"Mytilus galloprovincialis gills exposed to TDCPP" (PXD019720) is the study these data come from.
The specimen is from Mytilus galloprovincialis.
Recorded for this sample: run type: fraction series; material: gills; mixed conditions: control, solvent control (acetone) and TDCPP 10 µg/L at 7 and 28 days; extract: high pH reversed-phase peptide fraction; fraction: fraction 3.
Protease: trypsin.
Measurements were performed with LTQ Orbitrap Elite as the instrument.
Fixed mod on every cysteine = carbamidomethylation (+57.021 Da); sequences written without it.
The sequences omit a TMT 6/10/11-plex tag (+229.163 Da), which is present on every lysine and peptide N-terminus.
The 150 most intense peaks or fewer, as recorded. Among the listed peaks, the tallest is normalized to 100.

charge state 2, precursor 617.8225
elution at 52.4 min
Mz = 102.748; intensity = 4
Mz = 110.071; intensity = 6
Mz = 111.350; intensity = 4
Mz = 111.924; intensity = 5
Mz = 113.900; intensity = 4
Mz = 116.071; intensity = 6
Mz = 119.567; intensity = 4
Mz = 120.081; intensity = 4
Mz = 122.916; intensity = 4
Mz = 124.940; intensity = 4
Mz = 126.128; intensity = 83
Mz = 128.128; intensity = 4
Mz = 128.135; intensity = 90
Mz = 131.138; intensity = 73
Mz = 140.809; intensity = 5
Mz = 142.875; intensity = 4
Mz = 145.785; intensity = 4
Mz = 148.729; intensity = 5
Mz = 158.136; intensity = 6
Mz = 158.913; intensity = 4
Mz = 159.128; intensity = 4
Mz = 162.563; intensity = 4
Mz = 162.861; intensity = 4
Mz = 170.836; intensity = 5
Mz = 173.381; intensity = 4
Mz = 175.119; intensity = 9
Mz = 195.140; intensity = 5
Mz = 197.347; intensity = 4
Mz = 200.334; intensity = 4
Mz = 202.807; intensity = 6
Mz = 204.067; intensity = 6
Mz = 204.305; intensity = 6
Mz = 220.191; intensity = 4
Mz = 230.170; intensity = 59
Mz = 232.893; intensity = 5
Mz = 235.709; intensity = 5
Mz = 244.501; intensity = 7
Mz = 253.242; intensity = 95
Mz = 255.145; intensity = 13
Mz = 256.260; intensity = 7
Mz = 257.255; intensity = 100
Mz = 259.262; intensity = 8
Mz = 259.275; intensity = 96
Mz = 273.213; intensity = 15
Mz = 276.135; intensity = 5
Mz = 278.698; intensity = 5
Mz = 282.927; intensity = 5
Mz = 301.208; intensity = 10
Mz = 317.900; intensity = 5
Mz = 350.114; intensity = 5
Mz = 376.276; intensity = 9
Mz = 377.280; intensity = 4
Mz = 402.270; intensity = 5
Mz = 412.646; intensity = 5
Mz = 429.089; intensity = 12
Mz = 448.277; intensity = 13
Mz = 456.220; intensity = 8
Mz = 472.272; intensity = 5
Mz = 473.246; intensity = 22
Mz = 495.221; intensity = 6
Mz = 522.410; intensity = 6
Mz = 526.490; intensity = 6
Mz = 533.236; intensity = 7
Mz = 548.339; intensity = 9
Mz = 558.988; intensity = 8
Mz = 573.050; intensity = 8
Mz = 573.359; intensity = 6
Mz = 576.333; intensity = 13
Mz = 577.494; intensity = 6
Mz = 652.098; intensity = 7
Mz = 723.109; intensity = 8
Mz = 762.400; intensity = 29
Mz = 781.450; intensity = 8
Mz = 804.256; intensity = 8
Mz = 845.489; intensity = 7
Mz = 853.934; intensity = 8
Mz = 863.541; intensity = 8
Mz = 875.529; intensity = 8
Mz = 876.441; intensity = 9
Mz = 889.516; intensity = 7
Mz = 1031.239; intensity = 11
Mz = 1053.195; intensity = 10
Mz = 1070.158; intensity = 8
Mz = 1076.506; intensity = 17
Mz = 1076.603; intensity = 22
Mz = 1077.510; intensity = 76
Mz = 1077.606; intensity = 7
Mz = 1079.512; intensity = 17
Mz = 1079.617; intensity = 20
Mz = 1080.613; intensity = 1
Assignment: AFQADNSPR (99%)
Calculated monoisotopic mass: 1233.6305 Da | Error: -0.0 ppm | Backbone bonds with an ion: 6 of 8 | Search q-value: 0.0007 | Order taken from the database: A4-D5, S7-P8
Explained peaks:
  128.14 tag reporter
  126.13 tag reporter
  131.14 tag reporter
  230.17 whole tag
  762.40 b5
  473.25 y4
  273.21 a1
  255.15 y2-NH3
  448.28 b2
  576.33 b3
  301.21 b1
  175.12 y1
  548.34 a3
  876.44 b6
  456.22 y4-NH3
  128.13 tag reporter
  120.08 F immonium